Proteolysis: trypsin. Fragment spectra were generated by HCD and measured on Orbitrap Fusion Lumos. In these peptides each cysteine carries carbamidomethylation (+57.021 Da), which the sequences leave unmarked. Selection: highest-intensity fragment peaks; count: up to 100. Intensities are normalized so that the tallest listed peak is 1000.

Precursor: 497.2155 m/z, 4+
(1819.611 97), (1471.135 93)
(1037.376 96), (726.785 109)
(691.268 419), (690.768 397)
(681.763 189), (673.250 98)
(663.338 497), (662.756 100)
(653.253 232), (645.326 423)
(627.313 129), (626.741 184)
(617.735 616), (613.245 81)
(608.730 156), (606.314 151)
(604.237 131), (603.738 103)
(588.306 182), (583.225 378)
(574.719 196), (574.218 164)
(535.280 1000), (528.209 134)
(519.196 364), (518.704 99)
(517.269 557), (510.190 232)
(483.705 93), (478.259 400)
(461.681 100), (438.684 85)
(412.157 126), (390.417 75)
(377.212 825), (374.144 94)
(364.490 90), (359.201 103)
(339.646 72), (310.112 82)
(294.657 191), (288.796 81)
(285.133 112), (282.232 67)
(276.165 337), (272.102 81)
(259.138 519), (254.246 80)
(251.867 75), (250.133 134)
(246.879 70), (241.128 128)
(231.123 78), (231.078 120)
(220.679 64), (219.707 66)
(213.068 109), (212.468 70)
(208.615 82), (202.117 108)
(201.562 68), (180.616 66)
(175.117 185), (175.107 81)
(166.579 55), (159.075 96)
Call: CPFHQ(deam)GGHDQSAGAGTTTR (0.80); alternatively something else (0.20)
Assignments:
159.075: int(SA)
175.117: y1
231.123: y4-17^2
259.138: y2-17
276.165: y2
285.133: int(FH)
294.657: y6-18^2
310.112: int(GHD)
359.201: y3-18
377.212: y3
461.681: b8^2
478.259: y4
510.190: b9-18^2
517.269: y5-18
519.196: b9^2
535.280: y5
574.218: b10-18^2
574.719: b10-18^2 isotope
583.225: b10^2
588.306: y6-18
606.314: y6
617.735: b11-18^2
626.741: b11^2
645.326: y7-18
653.253: b5-18
663.338: y7
681.763: b13-18^2
690.768: b13^2
691.268: b13^2 isotope
1037.376: b9